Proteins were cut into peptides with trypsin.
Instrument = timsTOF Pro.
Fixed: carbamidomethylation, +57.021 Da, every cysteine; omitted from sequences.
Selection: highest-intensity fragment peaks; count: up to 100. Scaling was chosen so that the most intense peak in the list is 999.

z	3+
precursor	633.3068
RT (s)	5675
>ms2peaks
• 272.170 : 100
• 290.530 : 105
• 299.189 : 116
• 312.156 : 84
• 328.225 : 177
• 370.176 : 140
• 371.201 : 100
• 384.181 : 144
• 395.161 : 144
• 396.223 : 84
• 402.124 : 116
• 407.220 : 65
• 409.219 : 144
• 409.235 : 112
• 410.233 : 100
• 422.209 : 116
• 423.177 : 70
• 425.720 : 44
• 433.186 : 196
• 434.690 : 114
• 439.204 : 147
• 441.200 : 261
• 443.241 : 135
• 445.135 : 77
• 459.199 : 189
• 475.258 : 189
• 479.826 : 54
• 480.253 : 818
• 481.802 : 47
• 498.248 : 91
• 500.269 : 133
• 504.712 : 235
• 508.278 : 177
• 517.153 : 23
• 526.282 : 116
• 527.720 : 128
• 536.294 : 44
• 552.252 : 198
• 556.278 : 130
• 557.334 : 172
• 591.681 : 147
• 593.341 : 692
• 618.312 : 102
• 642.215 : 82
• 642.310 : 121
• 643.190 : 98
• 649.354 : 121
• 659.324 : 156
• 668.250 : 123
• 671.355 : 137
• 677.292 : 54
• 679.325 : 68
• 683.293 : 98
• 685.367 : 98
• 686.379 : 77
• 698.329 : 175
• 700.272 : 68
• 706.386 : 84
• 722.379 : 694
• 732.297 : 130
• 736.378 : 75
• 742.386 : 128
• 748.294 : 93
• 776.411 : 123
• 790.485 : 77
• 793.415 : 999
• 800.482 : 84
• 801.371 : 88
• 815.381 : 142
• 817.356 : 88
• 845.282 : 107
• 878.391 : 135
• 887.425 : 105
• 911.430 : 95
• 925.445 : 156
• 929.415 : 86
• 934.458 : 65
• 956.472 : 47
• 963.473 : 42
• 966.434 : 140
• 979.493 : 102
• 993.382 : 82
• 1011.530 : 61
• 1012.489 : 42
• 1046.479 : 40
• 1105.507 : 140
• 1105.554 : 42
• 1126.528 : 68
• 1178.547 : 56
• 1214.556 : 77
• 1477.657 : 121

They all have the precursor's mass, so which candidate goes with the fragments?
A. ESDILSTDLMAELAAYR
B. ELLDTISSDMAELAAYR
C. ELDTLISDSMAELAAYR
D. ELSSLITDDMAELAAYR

Best fit: C
Ion matches (b and y): 6 for A, 8 for B, 10 for C and 6 for D.

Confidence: 0.99
Identified fragments: {"y3": 409.219, "b4-H2O": 441.200, "b4": 459.199, "y4": 480.253, "y5": 593.341, "b6": 685.367, "y6": 722.379, "y7": 793.415, "b8": 887.425, "b9-H2O": 956.472, "b10": 1105.507, "y10": 1126.528}